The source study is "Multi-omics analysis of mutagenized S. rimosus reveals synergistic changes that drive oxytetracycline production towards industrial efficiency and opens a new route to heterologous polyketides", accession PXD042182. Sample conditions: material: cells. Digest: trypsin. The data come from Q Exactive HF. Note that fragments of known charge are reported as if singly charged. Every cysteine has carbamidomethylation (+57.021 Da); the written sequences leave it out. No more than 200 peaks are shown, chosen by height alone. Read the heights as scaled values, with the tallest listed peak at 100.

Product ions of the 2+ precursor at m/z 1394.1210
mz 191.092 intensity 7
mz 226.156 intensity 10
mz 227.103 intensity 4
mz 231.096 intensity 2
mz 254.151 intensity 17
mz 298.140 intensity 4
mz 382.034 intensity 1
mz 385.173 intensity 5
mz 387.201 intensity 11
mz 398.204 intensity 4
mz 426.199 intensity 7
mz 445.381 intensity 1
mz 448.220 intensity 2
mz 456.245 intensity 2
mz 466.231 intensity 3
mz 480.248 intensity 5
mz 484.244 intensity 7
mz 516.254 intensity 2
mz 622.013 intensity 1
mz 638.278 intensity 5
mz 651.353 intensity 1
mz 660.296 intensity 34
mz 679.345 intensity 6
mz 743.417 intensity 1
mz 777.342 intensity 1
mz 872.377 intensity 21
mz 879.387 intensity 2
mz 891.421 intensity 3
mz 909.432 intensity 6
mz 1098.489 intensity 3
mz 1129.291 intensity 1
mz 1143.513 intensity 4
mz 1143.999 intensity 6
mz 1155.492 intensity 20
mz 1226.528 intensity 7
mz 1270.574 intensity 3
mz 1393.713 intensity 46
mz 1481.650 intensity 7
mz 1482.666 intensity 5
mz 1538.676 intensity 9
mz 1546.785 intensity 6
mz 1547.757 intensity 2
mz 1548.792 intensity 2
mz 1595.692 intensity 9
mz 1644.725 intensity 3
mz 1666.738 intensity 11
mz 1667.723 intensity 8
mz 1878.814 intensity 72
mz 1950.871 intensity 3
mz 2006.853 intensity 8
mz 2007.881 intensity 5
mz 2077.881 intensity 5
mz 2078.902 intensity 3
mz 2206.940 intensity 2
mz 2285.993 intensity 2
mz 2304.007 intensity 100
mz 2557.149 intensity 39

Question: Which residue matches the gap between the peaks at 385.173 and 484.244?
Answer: That is a gap of 99.071, so it matches valine (V) (residue mass 99.068).

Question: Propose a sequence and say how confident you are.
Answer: TEPGVPEAGAPDAGGPGTAGPEPDGSEPDR
Conf.: 99%
Close rivals: none

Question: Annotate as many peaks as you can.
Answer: 387.201 y3 | 660.296 y6 | 872.377 y8 | 1155.492 y11 | 1226.528 y12 | 1481.650 y15 | 1538.676 y16 | 1595.692 y17 | 1666.738 y18 | 1878.814 y20 | 2006.853 y22 | 2206.940 y24 | 2304.007 y25 | 2557.149 y28 | 231.096 b2 | 385.173 b4 | 484.244 b5 | 909.432 b10 | 2285.993 y25-H2O | 1143.513 y25-H2O++ | 1143.999 y25-NH3++ | 1270.574 y28-NH3++ | 466.231 b5-H2O | 891.421 b10-H2O | 456.245 a5 | 227.103 internal EP | 254.151 internal PGV | 298.140 internal PEA | 426.199 internal PEAGA | 480.248 internal PGVPE | 1482.666 y15 iso1

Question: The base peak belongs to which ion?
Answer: It is y25 at m/z 2304.007: the last 25 residues (PEAGAPDAGGPGTAGPEPDGSEPDR), charge 1+.

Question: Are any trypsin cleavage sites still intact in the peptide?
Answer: No missed cleavages.